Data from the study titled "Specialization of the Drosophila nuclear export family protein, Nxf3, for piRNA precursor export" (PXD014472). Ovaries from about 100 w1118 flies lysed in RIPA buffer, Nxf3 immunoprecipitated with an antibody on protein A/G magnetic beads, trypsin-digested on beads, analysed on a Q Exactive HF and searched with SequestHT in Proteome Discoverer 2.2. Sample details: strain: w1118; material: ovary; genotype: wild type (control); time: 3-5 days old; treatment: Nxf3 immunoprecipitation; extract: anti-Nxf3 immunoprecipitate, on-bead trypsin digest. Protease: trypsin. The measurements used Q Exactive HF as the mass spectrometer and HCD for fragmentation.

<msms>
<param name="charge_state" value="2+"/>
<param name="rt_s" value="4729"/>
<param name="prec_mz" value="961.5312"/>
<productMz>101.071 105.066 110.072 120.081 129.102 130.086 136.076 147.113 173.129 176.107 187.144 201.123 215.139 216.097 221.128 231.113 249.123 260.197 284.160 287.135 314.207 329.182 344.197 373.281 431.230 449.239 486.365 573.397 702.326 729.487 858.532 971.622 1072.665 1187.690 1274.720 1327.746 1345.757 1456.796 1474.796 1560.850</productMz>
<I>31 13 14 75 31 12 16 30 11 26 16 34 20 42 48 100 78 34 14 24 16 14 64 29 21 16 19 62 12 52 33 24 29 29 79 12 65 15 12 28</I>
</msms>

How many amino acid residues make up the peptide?
Peptide length = 18 residues.

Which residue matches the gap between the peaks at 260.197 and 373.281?
The observed gap, 113.084, agrees with the residue mass of leucine or isoleucine (L/I), 113.084.

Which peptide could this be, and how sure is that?
FTLSQASDTLEGVSLLLK (0.99)

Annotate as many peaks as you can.
147.11 y1, 260.20 y2, 373.28 y3, 486.37 y4, 573.40 y5, 729.49 y7, 858.53 y8, 971.62 y9, 1072.67 y10, 1187.69 y11, 1274.72 y12, 1345.76 y13, 1560.85 y15, 249.12 b2, 449.24 b4, 129.10 y1-H2O, 130.09 y1-NH3, 1327.75 y13-H2O, 1456.80 y14-NH3, 231.11 b2-H2O, 344.20 b3-H2O, 431.23 b4-H2O, 221.13 a2, 173.13 int. LS-CO, 187.14 int. TL-CO, 201.12 int. LS, 215.14 int. TL, 216.10 int. SQ, 287.14 int. SQA, 314.21 int. SLL, 329.18 int. LSQ, 101.07 immonium Q, 120.08 immonium F